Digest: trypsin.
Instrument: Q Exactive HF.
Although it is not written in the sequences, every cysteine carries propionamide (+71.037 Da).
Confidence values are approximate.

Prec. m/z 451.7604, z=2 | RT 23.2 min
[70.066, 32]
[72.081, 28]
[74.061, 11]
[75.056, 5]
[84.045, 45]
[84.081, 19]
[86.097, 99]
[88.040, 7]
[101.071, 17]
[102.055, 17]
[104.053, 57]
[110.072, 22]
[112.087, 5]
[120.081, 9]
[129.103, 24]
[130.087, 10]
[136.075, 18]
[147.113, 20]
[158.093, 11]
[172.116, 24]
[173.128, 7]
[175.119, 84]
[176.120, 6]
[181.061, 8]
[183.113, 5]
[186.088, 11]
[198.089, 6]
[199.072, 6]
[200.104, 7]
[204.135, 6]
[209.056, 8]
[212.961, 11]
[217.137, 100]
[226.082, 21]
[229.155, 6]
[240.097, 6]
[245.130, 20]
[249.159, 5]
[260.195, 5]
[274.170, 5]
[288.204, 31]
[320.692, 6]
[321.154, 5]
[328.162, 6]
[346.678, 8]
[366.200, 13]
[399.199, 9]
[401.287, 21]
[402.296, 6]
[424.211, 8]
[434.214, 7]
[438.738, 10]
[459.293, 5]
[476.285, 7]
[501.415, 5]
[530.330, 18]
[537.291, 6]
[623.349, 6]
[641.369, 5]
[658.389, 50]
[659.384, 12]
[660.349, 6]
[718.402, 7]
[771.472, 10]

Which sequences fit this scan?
{"MLAQQAIK": 0.98}

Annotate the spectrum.
84.05 [imm Q-NH3], 84.08 [imm K-NH3], 86.10 [imm L/I], 101.07 [imm Q], 104.05 [imm M], 129.10 [y_1-H2O], 130.09 [y_1-NH3], 147.11 [y_1], 217.14 [a_2], 245.13 [b_2], 260.20 [y_2], 328.16 [int(AQQ)], 399.20 [int(AQQA)], 459.29 [y_4], 641.37 [y_6-NH3], 658.39 [y_6], 771.47 [y_7]

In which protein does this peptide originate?
Dolichyl-diphosphooligosaccharide--protein glycosyltransferase subunit 2 (RPN2, Q3SZI6), residues 620 to 627.